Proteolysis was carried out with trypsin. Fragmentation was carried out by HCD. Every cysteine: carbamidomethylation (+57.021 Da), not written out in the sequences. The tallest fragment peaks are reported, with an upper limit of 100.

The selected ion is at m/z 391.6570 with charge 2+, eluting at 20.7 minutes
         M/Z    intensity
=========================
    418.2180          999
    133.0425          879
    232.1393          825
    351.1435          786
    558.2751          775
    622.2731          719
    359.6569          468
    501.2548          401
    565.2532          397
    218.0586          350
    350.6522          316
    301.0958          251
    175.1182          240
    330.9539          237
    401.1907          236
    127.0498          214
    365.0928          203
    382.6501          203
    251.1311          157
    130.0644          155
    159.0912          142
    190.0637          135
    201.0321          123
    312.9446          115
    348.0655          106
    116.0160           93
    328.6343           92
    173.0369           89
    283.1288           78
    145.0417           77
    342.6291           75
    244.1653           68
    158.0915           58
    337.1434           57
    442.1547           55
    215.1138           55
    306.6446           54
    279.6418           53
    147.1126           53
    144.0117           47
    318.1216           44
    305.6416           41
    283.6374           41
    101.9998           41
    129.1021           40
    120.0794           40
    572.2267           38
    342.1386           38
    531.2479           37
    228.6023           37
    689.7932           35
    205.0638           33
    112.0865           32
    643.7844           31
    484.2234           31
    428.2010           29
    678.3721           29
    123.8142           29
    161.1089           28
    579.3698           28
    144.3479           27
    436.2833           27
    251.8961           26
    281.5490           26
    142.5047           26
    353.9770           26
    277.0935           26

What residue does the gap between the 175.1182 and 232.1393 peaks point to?
The separation is 57.0211, consistent with glycine (G) at residue mass 57.0215.

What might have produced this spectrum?
- CGM[Oxidation]WGR (near certain, 99%)

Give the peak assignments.
- 112.09: imm. R-NH3
- 133.04: a1
- 158.09: y1-NH3
- 159.09: imm. W
- 175.12: y1
- 190.06: a2
- 205.06: int GM[Oxidation]
- 215.11: y2-NH3
- 218.06: b2
- 232.14: y2
- 251.13: y4-CH4SO²⁺
- 283.13: y4²⁺
- 301.10: b3-CH4SO
- 359.66: parent-CH4SO²⁺
- 365.09: b3
- 382.65: parent-H2O²⁺
- 401.19: y3-NH3
- 418.22: y3
- 501.25: y4-CH4SO
- 558.28: y5-CH4SO
- 565.25: y4
- 622.27: y5

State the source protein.
RNA-binding protein RO60 (RO60, P10155), residues 141 to 146.